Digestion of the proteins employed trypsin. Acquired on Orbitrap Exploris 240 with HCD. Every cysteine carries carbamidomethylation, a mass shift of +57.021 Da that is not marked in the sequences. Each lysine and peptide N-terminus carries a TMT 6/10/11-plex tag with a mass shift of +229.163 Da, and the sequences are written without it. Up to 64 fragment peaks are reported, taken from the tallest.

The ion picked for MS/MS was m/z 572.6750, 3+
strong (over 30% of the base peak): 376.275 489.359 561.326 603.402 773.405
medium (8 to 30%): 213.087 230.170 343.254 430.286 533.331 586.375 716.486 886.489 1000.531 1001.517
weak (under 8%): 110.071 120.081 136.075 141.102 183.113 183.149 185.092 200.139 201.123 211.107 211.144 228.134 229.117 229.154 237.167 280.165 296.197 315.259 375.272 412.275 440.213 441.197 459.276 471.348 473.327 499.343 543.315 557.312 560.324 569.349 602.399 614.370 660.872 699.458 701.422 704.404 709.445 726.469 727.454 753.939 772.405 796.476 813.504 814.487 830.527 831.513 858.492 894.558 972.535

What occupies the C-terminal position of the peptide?
The residue is lysine (K).

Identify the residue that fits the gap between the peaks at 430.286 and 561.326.
The residue mass of methionine (M) is 131.040, which matches the gap of 131.040.

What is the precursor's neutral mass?
The expression (m/z − 1.00728) × 3 evaluates to 1715.003 Da.

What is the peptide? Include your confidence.
ISMPDLNLNLK
Reliability: near certain, 99%
Runners-up: none found

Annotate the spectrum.
185.092	internal PD-CO
200.139	internal LN-CO
201.123	internal DL-CO
213.087	internal PD
228.134	internal LN
229.117	internal DL
230.170	cleaved tag
315.259	a1+
343.254	b1+
376.275	y1+
412.275	b2-H2O+
430.286	b2+
440.213	internal PDLN
471.348	y2-H2O+
489.359	y2+
533.331	a3+
543.315	b3-H2O+
561.326	b3+
569.349	y8-H2O++
586.375	y3-NH3+
603.402	y3+
699.458	y4-NH3+
716.486	y4+
773.405	b5+
813.504	y5-NH3+
830.527	y5+
858.492	a6+
886.489	b6+
972.535	a7+
1000.531	b7+

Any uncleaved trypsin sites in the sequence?
None were missed.

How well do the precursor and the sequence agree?
Taking 572.6759 as the calculated m/z, the error equals -1.5 ppm.

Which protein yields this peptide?
AHNAK nucleoprotein (Ahnak, E9Q616), residues 2947 to 2957.

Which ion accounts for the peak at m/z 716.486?
The ion observed at m/z 716.486 is y4+. It represents the last 4 residues (LNLK), charge 1+.